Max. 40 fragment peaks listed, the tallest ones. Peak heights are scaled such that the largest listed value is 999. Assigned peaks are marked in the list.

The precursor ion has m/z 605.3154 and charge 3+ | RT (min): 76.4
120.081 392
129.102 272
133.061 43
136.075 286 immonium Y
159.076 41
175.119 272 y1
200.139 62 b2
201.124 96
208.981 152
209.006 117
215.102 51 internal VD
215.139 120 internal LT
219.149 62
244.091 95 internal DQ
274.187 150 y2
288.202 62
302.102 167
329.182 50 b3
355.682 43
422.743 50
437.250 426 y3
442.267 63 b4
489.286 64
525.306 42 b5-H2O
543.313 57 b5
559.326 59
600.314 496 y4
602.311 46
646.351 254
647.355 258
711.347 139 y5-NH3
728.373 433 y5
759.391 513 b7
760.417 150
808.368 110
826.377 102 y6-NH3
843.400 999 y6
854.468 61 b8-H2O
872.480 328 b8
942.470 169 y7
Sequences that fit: {"AKELTTDLVDQYYVR": "confident"}
PTMs: none; Molecular formula: C81H128N20O27; Error: -0.8 ppm; Explained intensity: 67%; Bonds covered: 12 of 14; Organism: Liquorilactobacillus hordei

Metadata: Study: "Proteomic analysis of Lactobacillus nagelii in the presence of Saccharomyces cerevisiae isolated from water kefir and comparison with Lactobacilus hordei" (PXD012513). Recorded for this sample: organism: Liquorilactobacillus hordei; strain: TMW 1.1822; material: whole culture cells; treatment: none (single culture); time: 10 hour; medium: water kefir medium. The digest was prepared with trypsin. These are HCD spectra acquired on Q Exactive HF.